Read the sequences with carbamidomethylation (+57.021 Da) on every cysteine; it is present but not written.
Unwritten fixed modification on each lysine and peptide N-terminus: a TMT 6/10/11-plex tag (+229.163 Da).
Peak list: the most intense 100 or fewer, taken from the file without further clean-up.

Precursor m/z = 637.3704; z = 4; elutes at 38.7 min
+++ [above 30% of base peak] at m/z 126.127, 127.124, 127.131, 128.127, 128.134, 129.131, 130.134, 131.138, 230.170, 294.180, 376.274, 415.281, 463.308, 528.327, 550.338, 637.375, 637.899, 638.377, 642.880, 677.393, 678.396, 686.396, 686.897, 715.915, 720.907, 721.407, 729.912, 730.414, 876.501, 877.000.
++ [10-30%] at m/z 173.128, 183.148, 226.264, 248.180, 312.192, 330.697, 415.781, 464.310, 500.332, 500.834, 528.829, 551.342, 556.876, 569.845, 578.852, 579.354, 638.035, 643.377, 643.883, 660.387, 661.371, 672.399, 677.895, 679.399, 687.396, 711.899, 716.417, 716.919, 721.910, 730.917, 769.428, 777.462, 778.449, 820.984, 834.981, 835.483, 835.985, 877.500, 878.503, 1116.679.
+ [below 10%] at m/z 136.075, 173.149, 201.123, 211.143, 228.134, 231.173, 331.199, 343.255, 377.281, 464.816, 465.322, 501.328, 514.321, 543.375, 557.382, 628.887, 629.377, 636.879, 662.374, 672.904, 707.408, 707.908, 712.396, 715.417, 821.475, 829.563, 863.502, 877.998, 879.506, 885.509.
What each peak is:
tag reporter: 126.127
tag reporter: 127.124
tag reporter: 127.131
tag reporter: 128.127
tag reporter: 128.134
tag reporter: 129.131
tag reporter: 130.134
tag reporter: 131.138
internal-TV-CO: 173.128
internal-PI-CO: 183.148
internal-TV: 201.123
internal-PI: 211.143
internal-VQ: 228.134
intact tag: 230.170
intact tag 13C: 231.173
internal-PIT-H2O: 294.180
internal-PIT: 312.192
y4-H2O++: 330.697
y4-H2O++ 13C: 331.199
b1: 343.255
y1: 376.274
y1 13C: 377.281
b3++: 415.281
b3++ 13C: 415.781
y2: 463.308
y2 13C: 464.310
b5++: 528.327
b5++ 13C: 528.829
y3: 550.338
y3 13C: 551.342
b6-H2O++: 569.845
b6++: 578.852
b6++ 13C: 579.354
b7++: 642.880
b7++ 13C: 643.377
b7++ 13C2: 643.883
y4-H2O: 660.387
y4-NH3: 661.371
y4-NH3 13C: 662.374
b8-H2O++: 677.393
b8-H2O++ 13C: 677.895
y4: 678.396
y4 13C: 679.399
b8++: 686.396
b8++ 13C: 686.897
b8++ 13C2: 687.396
b9-H2O++: 720.907
b9-H2O++ 13C: 721.407
b9-H2O++ 13C2: 721.910
b9++: 729.912
b9++ 13C: 730.414
b9++ 13C2: 730.917
b10-H2O++: 769.428
y5: 777.462
b11++: 834.981
b11++ 13C: 835.483
b11++ 13C2: 835.985
b12-H2O++: 876.501
b12-H2O++ 13C: 877.000
b12-H2O++ 13C2: 877.500
b12-H2O++ 13C3: 877.998
b12++: 885.509
Ranking:
- LEKPETQSSPITVQSSK	confident, 99%
Mods: only the fixed ones
Elemental formula: C103[13C]12H195N24[15N]3O36
Theoretical neutral mass: 2545.4572 Da
From protein: Integrator complex subunit 12 (INTS12, Q96CB8)
Species: Homo sapiens
Measured neutral mass: 2545.452 Da

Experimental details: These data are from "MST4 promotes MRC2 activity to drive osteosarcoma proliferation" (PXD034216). Species sampled: Homo sapiens. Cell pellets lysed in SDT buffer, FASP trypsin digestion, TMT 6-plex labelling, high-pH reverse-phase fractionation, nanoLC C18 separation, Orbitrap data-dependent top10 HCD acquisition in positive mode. Sample details: strain: SaOS-2; material: osteosarcoma cells; tmt mix: MST4 overexpression and empty vector control, three replicates each. The sample was digested using trypsin. Instrument: Orbitrap Fusion, HCD.